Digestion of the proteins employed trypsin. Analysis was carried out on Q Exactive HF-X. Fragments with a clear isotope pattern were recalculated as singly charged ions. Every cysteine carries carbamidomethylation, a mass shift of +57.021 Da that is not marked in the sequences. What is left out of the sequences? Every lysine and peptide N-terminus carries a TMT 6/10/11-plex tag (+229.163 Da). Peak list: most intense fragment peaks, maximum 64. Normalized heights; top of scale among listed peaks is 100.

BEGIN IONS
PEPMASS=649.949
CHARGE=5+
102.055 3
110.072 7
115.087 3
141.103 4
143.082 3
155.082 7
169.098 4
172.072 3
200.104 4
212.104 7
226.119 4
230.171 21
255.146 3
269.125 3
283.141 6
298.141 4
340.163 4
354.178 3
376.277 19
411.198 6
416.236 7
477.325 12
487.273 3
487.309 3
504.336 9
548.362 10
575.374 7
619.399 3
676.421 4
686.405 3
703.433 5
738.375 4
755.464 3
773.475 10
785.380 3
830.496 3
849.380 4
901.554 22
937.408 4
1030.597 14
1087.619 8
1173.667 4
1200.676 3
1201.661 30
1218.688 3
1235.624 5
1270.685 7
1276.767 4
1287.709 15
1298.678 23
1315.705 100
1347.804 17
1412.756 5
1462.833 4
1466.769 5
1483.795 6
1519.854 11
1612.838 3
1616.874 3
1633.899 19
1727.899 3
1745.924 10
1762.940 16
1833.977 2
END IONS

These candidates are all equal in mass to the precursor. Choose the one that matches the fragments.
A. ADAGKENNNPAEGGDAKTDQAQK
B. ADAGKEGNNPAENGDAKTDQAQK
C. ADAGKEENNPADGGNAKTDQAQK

Candidate B.

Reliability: high, 99%
Interpreted peaks: 102.055 = imm E, 141.103 = int(PA-CO), 169.098 = int(PA), 172.072 = int(GN), 200.104 = int(QA), 212.104 = int(NP), 230.171 = whole tag, 283.141 = int(NPA), 298.141 = int(PAE), 376.277 = y1, 416.236 = b2, 487.273 = b3, 487.309 = y2-NH3, 504.336 = y2, 575.374 = y3, 686.405 = y4-NH3, 703.433 = y4, 901.554 = b5, 1030.597 = b6, 1087.619 = b7, 1173.667 = a8, 1201.661 = b8, 1276.767 = y7, 1287.709 = a9, 1298.678 = b9-NH3, 1315.705 = b9, 1347.804 = y8, 1412.756 = b10, 1462.833 = y9, 1466.769 = b11-NH3, 1483.795 = b11, 1519.854 = y10, 1612.838 = b12, 1616.874 = y11-NH3, 1633.899 = y11, 1745.924 = y12-NH3, 1762.940 = y12, 1833.977 = y13